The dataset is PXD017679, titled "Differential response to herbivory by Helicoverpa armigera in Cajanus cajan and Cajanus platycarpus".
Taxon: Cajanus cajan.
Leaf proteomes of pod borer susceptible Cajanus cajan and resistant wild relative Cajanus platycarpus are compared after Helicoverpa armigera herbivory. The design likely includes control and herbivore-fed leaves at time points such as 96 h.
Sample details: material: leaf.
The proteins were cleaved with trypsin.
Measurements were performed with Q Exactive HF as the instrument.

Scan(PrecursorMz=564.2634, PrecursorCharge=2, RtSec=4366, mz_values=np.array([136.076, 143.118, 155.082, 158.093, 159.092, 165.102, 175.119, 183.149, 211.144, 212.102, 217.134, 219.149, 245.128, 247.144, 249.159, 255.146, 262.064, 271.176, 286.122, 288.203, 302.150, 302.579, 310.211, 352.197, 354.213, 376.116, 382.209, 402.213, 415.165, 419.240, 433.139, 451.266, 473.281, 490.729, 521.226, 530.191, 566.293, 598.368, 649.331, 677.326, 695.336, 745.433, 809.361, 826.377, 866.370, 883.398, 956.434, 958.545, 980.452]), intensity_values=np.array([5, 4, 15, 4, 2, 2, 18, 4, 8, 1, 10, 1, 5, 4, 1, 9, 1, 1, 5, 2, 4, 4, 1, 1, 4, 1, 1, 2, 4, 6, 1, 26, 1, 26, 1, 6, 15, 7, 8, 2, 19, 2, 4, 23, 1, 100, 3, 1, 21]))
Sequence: FPGMEDYIR - firm
Modifications: none
Calculated mass: 1126.5117 Da
Share of listed intensity explained: 79%
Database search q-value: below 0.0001
Precursor neutral mass: 1126.512 Da
Matched peaks:
Y immonium	136.076
PG internal	155.082
y1-NH3	158.093
y1	175.119
a2	217.134
b2	245.128
y2-NH3	271.176
PGM internal	286.122
y2	288.203
b3	302.150
MED internal	376.116
PGME internal	415.165
GMED internal	433.139
y3	451.266
y8^2+	490.729
EDYI internal	521.226
PGMED internal	530.191
y4	566.293
y5-H2O	677.326
y5	695.336
y6	826.377
y7-NH3	866.370
y7	883.398
y8	980.452